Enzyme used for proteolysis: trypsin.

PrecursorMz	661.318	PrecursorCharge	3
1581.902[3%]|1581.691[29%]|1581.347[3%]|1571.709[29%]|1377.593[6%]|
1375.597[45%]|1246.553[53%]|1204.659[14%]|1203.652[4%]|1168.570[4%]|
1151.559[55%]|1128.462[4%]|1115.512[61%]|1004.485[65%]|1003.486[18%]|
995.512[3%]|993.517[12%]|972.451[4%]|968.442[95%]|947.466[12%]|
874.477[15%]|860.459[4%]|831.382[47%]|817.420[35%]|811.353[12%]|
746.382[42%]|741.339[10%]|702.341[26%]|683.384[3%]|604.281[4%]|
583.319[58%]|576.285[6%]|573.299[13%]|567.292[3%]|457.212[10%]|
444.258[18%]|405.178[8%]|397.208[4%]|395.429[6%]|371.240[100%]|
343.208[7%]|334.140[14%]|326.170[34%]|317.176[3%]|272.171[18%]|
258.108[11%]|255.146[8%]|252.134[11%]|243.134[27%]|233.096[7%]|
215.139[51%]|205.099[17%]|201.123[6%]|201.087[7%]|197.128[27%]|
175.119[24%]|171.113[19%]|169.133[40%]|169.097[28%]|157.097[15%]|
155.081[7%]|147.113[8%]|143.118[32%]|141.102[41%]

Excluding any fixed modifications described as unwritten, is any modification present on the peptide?
None to report.

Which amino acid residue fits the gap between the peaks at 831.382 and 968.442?
Gap: 137.060 | Match: histidine (H) | Residue mass: 137.059

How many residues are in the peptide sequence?
The peptide has 17 residues.

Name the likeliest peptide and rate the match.
  IEPAPVEMFHEEETAPR, probability 99%

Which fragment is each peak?
175.119 -> y1 | 272.171 -> y2 | 343.208 -> y3 | 444.258 -> y4 | 573.299 -> y5 | 702.341 -> y6 | 831.382 -> y7 | 968.442 -> y8 | 1115.512 -> y9 | 1246.553 -> y10 | 1375.597 -> y11 | 1571.709 -> y13 | 243.134 -> b2 | 1151.559 -> b10 | 576.285 -> b10++ | 255.146 -> y2-NH3 | 215.139 -> a2 | 141.102 -> int(PA-CO) | 169.097 -> int(PA) | 169.133 -> int(PV-CO) | 197.128 -> int(PV) | 326.170 -> int(PVE) | 397.208 -> int(APVE) | 457.212 -> int(PVEM) | 604.281 -> int(PVEMF) | 741.339 -> int(PVEMFH)

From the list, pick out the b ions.
b2 and b10.

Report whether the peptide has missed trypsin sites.
Missed sites: 0.

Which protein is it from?
non-specific serine/threonine protein kinase (A0A5K4ELN3), residues 5856 to 5872 (not unique: other genes encoding it, 1).

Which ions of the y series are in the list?
y1, y2, y3, y4, y5, y6, y7, y8, y9, y10, y11 and y13.